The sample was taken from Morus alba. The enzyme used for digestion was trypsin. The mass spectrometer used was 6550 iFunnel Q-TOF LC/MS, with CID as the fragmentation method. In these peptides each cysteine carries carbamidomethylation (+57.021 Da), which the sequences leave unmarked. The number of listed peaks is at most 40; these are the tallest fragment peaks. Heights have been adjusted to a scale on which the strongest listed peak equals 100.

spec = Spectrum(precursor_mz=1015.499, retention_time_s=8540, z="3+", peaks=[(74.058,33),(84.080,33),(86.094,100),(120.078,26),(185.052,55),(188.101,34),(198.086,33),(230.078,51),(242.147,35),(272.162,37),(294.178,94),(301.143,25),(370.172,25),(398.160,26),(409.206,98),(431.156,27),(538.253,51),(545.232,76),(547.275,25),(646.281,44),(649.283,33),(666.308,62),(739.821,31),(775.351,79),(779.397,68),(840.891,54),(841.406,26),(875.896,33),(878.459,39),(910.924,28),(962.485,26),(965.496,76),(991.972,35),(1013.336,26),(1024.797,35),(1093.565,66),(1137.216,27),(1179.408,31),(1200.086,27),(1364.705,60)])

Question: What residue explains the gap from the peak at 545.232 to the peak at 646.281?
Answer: The residue matching the gap of 101.049 is threonine (T), residue mass 101.048.

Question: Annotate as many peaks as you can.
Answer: 294.178 y2 +FK; 409.206 y3 +D; 538.253 y4 +E; 666.308 y5 +Q; 779.397 y6 +L; 878.459 y7 +V; 965.496 y8 +S; 1093.565 y9 +Q; 547.275 y9²⁺; 1364.705 y12 +SAL; 1200.086 y21²⁺; 230.078 b2 +ND; 398.160 b4 +PA; 545.232 b5 +F; 646.281 b6 +T; 649.283 y5-NH3; 370.172 a4; 242.147 internal LQ; 272.162 internal AIS; 84.080 immonium K-NH3; 86.094 immonium L/I; 120.078 immonium F

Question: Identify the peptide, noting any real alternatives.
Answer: NDPAFTYEETVQTAISALQSVLQEDFK (99%)

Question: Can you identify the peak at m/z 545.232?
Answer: For m/z 545.232, the assignment is b5: the first 5 residues (NDPAF), charge 1+.

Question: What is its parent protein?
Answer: Proteasome subunit alpha type-6 (L484_008166, W9SHH6, Morus notabilis), residues 238 to 264.

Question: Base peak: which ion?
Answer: That's immonium L/I at m/z 86.094, in other words the immonium ion of leucine or isoleucine.

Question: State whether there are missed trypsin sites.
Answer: None.